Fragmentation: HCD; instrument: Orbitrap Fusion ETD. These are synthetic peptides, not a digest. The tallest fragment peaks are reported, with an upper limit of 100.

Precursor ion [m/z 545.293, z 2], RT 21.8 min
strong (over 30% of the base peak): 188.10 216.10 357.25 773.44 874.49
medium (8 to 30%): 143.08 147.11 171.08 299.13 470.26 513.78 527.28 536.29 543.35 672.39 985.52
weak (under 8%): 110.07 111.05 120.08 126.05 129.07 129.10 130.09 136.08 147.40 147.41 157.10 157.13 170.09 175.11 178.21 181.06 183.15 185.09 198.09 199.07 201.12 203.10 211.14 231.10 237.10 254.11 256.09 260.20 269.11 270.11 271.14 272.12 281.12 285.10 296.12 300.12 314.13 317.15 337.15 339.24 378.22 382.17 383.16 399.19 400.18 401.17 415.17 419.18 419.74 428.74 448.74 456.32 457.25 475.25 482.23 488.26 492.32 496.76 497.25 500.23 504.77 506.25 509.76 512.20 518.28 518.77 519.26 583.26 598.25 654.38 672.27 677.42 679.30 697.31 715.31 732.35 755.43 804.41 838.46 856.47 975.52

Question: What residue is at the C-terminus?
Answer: That is lysine (K).

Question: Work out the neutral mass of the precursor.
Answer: 1088.571 Da, the result of (m/z minus 1.00728) times 2.

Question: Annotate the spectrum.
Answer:
m/z 147.11: y1
m/z 260.20: y2
m/z 357.25: y3
m/z 456.32: y4
m/z 543.35: y5
m/z 672.39: y6
m/z 773.44: y7
m/z 874.49: y8
m/z 975.52: y9
m/z 216.10: b2
m/z 317.15: b3
m/z 129.10: y1-H2O
m/z 130.09: y1-NH3
m/z 339.24: y3-H2O
m/z 654.38: y6-H2O
m/z 755.43: y7-H2O
m/z 378.22: y7-H2O++
m/z 856.47: y8-H2O
m/z 428.74: y8-H2O++
m/z 198.09: b2-H2O
m/z 199.07: b2-NH3
m/z 299.13: b3-H2O
m/z 300.12: b3-NH3
m/z 400.18: b4-H2O
m/z 401.17: b4-NH3
m/z 188.10: a2
m/z 536.29: prec-H2O++
m/z 175.11: int(TT-CO)
m/z 183.15: int(PL-CO)
m/z 185.09: int(TT-H2O)
m/z 203.10: int(TT)
m/z 211.14: int(PL)
m/z 231.10: int(TE)
m/z 419.18: int(TTES)

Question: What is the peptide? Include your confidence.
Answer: NTTTESVPLK, 0.99